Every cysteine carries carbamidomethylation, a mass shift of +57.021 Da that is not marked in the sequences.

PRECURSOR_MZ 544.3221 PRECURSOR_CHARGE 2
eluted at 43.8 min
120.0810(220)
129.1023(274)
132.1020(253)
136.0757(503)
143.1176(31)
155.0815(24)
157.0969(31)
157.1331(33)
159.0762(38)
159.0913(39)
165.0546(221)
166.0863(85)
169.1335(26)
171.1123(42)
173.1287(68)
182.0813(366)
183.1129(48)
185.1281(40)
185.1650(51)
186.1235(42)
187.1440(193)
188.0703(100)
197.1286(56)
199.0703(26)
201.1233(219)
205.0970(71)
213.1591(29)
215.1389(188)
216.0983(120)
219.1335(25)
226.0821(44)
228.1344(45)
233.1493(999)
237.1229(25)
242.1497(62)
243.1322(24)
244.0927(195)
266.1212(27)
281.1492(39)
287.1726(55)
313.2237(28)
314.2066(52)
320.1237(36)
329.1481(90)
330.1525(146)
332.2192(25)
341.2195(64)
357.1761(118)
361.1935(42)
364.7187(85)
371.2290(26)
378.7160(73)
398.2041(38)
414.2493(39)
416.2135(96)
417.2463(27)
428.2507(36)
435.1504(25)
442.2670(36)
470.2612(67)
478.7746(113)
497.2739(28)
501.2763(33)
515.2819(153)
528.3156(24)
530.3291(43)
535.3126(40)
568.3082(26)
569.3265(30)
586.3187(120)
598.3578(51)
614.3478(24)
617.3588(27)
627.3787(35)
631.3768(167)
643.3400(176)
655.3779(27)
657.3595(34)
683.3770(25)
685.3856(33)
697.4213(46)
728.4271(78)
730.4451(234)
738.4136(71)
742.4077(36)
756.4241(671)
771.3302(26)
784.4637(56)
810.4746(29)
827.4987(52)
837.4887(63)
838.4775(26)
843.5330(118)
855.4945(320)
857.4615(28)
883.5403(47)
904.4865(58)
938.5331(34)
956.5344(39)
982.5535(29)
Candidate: TGKEVAGLVTL, confident
Formula: C48H86N12O16; Monoisotopic mass: 1086.6285 Da; Precursor error: +1.1 ppm; Share of listed intensity explained: 51%; Backbone bonds with an ion: 9 of 10; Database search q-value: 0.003; Protein match: Large ribosomal subunit protein uL11m (MRPL11, Q9Y3B7); Protein positions: 104-114; Measured neutral mass: 1086.630 Da; Cleavage: one end was not made by the enzyme
Assignments: {"y1": 132.1020, "int. VA-CO": 143.1176, "b2": 159.0762, "int. VA": 171.1123, "int. VT-CO": 173.1287, "int. VT-H2O": 183.1129, "int. LV-CO": 185.1650, "int. GK": 186.1235, "int. VT": 201.1233, "int. LV": 213.1591, "y2-H2O": 215.1389, "int. VAG": 228.1344, "y2": 233.1493, "int. AGL": 242.1497, "b3": 287.1726, "y3-H2O": 314.2066, "y3": 332.2192, "int. VAGL": 341.2195, "int. EVAG": 357.1761, "int. GLVT": 371.2290, "b8++": 378.7160, "b4-H2O": 398.2041, "b4": 416.2135, "b9++": 428.2507, "b10-NH3++": 470.2612, "b10++": 478.7746, "b5-H2O": 497.2739, "b5": 515.2819, "p-H2O++": 535.3126, "b6-H2O": 568.3082, "b6": 586.3187, "b7": 643.3400, "a8": 728.4271, "b8-H2O": 738.4136, "b8": 756.4241, "a9": 827.4987, "b9-H2O": 837.4887, "b9": 855.4945, "b10-H2O": 938.5331, "b10": 956.5344}

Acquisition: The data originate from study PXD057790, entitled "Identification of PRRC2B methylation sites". The origin of the sample is Homo sapiens. Sample details: strain: HEK 293T; extract: chymotrypsin digest. enzyme=chymotrypsin. Recorded with HCD fragmentation (instrument: Q Exactive).